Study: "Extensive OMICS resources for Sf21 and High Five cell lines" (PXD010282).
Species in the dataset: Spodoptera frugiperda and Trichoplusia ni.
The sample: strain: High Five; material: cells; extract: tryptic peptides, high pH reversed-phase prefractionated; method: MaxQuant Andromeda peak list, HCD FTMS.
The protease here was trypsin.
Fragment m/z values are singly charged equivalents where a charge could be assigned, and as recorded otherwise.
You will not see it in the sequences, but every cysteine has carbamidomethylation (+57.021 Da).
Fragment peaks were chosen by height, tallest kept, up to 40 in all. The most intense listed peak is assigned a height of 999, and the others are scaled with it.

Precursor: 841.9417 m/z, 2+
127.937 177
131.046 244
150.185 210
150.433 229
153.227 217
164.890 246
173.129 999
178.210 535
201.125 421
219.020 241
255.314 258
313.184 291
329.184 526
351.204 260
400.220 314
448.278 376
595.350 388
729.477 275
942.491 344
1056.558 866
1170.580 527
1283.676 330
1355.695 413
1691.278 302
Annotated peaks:
* 448.28 = y4
* 595.35 = y5 +F
* 942.49 = y8 +EAF
* 1170.58 = y10 +NN
* 1283.68 = y11 +I
* 201.13 = b2 +SL
* 329.18 = b3 +Q
* 400.22 = b4 +A
* 173.13 = a2
Best match: SLQAINNEAFFSLTK (prob. 99%)
PTMs: none
Calculated monoisotopic mass: 1681.8675 Da
Error: +0.8 ppm
Share of listed intensity explained: 47%
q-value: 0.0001
Neutral mass: 1681.869 Da